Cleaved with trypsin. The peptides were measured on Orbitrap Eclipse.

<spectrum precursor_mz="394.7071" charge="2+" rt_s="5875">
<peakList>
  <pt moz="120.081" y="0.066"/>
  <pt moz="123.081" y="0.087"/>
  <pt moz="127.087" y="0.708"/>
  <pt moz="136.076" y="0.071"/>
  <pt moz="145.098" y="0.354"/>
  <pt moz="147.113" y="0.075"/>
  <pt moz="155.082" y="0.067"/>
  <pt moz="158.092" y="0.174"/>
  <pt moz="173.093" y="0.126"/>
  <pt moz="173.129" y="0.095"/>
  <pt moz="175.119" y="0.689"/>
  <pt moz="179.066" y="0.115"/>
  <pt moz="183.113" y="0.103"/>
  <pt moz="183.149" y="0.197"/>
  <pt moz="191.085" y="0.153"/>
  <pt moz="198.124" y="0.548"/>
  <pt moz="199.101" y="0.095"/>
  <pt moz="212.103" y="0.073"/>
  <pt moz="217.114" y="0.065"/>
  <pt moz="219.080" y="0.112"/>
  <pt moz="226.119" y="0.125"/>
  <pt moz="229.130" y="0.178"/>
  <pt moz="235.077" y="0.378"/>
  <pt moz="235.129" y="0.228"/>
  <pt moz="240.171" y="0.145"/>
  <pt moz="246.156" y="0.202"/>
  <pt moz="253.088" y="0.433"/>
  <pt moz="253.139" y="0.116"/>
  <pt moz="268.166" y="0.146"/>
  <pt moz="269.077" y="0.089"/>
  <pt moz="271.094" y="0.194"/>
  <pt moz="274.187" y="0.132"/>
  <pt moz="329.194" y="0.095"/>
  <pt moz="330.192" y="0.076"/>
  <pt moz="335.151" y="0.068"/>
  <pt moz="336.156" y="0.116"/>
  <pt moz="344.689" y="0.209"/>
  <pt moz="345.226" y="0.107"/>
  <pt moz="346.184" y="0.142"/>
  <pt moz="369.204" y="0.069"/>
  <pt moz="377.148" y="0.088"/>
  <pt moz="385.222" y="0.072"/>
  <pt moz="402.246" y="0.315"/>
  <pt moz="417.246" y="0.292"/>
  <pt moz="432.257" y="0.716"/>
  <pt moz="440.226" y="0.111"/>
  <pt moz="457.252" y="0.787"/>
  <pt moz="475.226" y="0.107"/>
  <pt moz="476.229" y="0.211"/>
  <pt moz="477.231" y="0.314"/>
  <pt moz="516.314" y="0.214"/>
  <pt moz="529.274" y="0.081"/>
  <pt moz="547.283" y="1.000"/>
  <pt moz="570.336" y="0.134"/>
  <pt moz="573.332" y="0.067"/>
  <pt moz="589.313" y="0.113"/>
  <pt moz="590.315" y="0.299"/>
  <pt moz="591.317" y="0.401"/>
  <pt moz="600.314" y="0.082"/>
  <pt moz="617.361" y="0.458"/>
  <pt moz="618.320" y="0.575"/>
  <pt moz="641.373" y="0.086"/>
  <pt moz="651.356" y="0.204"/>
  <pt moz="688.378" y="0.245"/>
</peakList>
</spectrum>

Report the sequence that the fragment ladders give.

Given a precursor m/z of 394.7071 and a charge of 2+, the neutral mass equals 787.400 Da.

y fragments, read from the C-terminus, starting with one water and one proton (19.018):
y1 175.119: +156.101 = R
y2 246.156: +71.037 = A
y4 457.252: +211.096 = a mass that would fit N + P
y5 570.336: +113.084 = L/I
y6 641.373: +71.037 = A
Spacing between the final y ion and MH+: 147.03 = M(+15.99)

Result: M[Oxidation]AL[gap 211.096]AR, incomplete where a mass is shown. L is written for L/I.

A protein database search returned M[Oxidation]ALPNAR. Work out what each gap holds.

211.096 = PN (calculated 211.096)
The whole peptide comes to 787.401 Da, against 787.400 measured.

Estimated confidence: 99%
Matched peaks: b2-CH4SO (155.082), y1-NH3 (158.092), y1 (175.119), a2 (191.085), b2 (219.080), y4++ (229.130), y2 (246.156), b3-CH4SO (268.166), y4-NH3 (440.226), y4 (457.252), y5 (570.336), y6 (641.373)